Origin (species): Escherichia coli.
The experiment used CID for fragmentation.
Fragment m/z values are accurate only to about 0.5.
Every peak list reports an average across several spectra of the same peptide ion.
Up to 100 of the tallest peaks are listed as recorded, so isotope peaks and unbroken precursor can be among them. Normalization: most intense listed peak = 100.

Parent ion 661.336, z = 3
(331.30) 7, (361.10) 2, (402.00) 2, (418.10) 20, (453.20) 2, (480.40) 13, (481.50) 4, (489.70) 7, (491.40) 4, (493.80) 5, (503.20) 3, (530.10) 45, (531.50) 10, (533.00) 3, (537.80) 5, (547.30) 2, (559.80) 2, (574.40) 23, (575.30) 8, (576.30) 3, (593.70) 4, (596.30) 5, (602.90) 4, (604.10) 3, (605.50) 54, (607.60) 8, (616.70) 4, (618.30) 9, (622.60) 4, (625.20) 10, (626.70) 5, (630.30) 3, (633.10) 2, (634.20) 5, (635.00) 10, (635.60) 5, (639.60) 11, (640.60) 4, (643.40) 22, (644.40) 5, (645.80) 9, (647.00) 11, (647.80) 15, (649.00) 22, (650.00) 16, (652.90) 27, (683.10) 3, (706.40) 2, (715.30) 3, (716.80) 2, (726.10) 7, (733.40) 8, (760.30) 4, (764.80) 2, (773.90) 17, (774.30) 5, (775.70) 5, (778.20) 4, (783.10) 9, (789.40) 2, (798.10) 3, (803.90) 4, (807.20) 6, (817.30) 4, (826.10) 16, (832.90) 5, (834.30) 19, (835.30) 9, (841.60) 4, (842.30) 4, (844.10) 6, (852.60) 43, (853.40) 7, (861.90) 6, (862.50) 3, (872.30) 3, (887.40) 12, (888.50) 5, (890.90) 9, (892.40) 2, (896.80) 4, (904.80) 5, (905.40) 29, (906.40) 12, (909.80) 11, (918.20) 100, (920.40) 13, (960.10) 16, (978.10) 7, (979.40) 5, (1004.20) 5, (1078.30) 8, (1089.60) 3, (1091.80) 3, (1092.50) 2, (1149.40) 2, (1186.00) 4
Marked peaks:
418.10 y4
530.10 b11-H2O^2
618.30 y6
625.20 b13^2
733.40 y7
773.90 b16-H2O^2
778.20 b8
783.10 b16^2
826.10 b17^2
834.30 y8
835.30 y8 iso1
852.60 b18-H2O^2
887.40 y9-H2O
888.50 y9-H2O iso1
905.40 y9
906.40 y9 iso1
918.20 b19^2
Suggested sequence: TM(+15.99)AC(+57.02)GIAGLSVATDSLSAIK (confidence 99%)
Modified residues: oxidation on M2 and carbamidomethylation on C4
Molecular formula: C82H144N22O30S2
Explained intensity: 40%
Cleavages seen: 8 of 19
Organism: Escherichia coli